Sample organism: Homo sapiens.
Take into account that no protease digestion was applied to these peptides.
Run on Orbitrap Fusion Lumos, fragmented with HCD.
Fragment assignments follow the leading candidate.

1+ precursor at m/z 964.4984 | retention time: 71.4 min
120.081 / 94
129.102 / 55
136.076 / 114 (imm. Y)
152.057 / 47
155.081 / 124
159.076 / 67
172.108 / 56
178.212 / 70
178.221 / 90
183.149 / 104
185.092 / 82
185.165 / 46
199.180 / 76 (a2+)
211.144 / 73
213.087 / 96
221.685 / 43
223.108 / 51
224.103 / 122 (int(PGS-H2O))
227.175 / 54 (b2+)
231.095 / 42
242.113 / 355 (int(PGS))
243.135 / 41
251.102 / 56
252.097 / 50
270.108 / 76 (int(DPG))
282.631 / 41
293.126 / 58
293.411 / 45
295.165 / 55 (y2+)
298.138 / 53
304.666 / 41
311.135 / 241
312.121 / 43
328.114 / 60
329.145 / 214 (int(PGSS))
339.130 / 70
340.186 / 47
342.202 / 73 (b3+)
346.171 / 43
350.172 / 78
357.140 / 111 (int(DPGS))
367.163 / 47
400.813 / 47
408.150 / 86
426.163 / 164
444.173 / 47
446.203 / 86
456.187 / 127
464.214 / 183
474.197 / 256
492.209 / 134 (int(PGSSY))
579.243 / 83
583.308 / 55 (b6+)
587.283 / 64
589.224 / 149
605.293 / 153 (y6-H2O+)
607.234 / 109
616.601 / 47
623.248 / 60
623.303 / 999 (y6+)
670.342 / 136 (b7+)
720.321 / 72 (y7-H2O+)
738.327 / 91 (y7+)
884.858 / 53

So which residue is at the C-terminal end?
L/I (leucine or isoleucine).

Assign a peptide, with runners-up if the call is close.
LLDPGSSYL
Posterior probability: 0.99

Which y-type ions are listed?
y2, y6 and y7.